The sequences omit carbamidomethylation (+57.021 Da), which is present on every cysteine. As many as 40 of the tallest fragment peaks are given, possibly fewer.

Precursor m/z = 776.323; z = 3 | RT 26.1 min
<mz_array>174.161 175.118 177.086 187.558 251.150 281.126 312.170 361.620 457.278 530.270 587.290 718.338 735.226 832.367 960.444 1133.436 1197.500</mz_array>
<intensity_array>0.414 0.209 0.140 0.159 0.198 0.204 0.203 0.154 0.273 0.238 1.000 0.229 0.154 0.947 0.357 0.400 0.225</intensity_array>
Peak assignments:
  175.118 y1
  312.170 y3-NH3
  530.270 y6
  587.290 y7
  718.338 y8
  832.367 y10
  960.444 y11
  1133.436 b9
Proposed peptide: KMYDMYGEDYAQGGMGGGSPGR
Probability correct: 90%
Modifications: none
Chemical formula: C97H143N27O34S3
Calculated monoisotopic mass: 2325.9453 Da
Intensity explained: 65%
Bonds covered: 7 of 21
Observed mass: 2325.947 Da
Stretches of unproven order: K1-D9, Y10-A11, G17-G21

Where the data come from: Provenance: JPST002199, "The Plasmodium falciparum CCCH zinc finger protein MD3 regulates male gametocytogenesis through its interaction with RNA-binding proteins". Sample details: organism: Plasmodium falciparum. The proteins underwent trypsin digestion. The method of fragmentation was HCD.